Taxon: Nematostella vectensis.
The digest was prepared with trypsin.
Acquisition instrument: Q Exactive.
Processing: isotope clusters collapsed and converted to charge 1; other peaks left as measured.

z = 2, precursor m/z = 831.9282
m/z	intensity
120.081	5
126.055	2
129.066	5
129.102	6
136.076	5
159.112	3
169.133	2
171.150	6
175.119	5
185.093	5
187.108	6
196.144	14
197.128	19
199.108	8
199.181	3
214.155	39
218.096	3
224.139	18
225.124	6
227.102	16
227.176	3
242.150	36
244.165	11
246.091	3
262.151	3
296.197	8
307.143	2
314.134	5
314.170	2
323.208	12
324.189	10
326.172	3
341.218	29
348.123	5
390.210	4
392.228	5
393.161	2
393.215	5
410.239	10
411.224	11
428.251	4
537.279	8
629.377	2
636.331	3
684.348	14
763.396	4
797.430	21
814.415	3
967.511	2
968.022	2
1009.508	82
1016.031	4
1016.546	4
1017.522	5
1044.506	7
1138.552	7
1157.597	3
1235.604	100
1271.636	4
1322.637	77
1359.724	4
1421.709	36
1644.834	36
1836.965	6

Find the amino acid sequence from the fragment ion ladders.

Precursor m/z = 831.9282, charge = 2+, neutral mass = 1661.842 Da.

The y series goes from the C-terminus, and its starting value is water plus a proton (19.018):
y1 175.119: +156.101 = R
y2 262.151: +87.032 = S
y3 390.210: +128.059 = Q
y4 537.279: +147.069 = F
y5 684.348: +147.069 = F
y6 797.430: +113.082 = L/I
y8 1009.508: +212.078 = a gap that fits D + P (order open)
y9 1138.552: +129.044 = E
y10 1235.604: +97.052 = P
y11 1322.637: +87.033 = S
y12 1421.709: +99.072 = V
Taking the last y ion from MH+ leaves 241.14 = a gap that fits L/I + Q (order open)

b ladder, read from the N-terminal end, beginning with a proton (1.007):
b2 242.150: +241.143 = a gap that fits L/I + Q (order open)
b3 341.218: +99.068 = V
b4 428.251: +87.033 = S

Together the steps give [241.143 Da]VSPE[212.078 Da]LFFQSR, with each open stretch written as its mass. Read L as L or I.

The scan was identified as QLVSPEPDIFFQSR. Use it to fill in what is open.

QL weighs 241.143, for the gap of 241.143.
PD weighs 212.080, for the gap of 212.078.
Peptide mass: 1661.841 Da (calculated).

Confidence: 0.99
Identified fragments: 120.081: Imm-F; 159.112: internal VS-CO; 175.119: y1; 185.093: internal SP; 187.108: internal VS; 199.108: internal PE-CO; 214.155: a2; 224.139: b2-H2O; 225.124: b2-NH3; 227.102: internal PE; 242.150: b2; 262.151: y2; 314.134: internal SPE; 323.208: b3-H2O; 324.189: b3-NH3; 326.172: internal PDI; 341.218: b3; 390.210: y3; 410.239: b4-H2O; 411.224: b4-NH3; 428.251: b4; 537.279: y4; 636.331: b6-H2O; 684.348: y5; 797.430: y6; 1009.508: y8; 1138.552: y9; 1235.604: y10; 1322.637: y11; 1421.709: y12